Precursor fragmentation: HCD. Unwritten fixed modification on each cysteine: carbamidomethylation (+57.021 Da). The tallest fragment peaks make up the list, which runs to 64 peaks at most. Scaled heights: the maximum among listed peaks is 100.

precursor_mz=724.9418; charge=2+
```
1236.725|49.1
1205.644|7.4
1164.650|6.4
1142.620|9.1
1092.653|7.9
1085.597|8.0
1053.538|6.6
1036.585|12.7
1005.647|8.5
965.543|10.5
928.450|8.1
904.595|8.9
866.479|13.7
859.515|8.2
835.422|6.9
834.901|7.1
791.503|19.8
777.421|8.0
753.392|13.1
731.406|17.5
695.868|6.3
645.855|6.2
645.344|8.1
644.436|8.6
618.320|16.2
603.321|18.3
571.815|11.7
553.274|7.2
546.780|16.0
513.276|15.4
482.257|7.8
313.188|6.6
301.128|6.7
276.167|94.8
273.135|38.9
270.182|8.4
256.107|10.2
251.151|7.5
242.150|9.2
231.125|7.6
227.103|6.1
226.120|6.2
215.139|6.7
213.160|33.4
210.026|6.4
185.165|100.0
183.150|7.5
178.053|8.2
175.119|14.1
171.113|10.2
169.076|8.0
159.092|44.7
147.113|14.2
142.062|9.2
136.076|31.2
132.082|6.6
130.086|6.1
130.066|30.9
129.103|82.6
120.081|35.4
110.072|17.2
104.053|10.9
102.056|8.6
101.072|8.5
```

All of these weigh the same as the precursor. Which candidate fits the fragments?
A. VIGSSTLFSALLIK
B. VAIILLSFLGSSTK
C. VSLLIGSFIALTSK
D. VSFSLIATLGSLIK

A

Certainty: confident, 99%
Assignments: 120.081 [F immonium], 129.103 [y_1-H2O], 130.086 [y_1-NH3], 147.113 [y_1], 185.165 [a_2], 213.160 [b_2], 270.182 [b_3], 644.436 [y_6], 791.503 [y_7], 904.595 [y_8], 1005.647 [y_9], 1236.725 [y_12]
Apparently also in the isolation window: NWDDMKHLWDYTFGPEKLNIDTR [z=4] - 175.119 [y_1], 276.167 [y_2], 301.128 [b_2], 618.320 [y_5], 731.406 [y_6], 1085.597 [y_9], 1142.620 [y_10]